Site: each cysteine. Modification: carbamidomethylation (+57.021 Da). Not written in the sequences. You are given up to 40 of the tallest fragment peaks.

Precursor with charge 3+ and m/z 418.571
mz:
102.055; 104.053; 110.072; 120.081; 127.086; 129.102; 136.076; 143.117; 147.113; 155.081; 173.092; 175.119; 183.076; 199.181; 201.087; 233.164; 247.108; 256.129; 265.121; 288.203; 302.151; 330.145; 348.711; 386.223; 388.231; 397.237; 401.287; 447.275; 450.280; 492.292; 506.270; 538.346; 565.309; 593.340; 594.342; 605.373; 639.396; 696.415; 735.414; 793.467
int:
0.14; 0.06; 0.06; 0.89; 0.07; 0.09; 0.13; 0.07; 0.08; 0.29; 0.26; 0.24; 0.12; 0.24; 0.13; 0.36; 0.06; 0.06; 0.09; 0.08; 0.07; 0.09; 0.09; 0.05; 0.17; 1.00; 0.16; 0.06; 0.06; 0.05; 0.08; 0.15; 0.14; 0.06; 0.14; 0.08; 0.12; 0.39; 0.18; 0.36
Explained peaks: 102.055 is a1+, 110.072 is immonium H, 120.081 is immonium F, 127.086 is internal PG-CO, 155.081 is internal PG, 173.092 is a2+, 175.119 is y1+, 183.076 is b2-H2O+, 201.087 is b2+, 256.129 is internal PGT, 288.203 is y2+, 330.145 is b3-H2O+, 348.711 is y6++, 388.231 is y7-H2O++, 397.237 is y7++, 401.287 is y3+, 506.270 is internal PGTHL, 538.346 is y4+, 639.396 is y5+, 696.415 is y6+, 793.467 is y7+
Best hit: EAFIPGTHLIR
P(correct): 99%
PTMs: none
Molecular formula: C58H92N16O15
Calculated mass: 1252.6928 Da
Bond coverage: 8 of 10
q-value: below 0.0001
Measured neutral mass: 1252.691 Da
Residues the ladder does not order: E1-A2, F3-I4

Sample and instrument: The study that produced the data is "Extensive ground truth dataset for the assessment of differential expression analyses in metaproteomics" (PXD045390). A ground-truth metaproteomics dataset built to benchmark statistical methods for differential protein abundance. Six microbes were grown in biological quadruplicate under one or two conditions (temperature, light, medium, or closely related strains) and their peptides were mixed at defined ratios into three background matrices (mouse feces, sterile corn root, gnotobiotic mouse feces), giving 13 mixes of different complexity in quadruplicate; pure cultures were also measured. The protein sample was treated with trypsin for digestion. Instrument and fragmentation method: Orbitrap Exploris 480, HCD.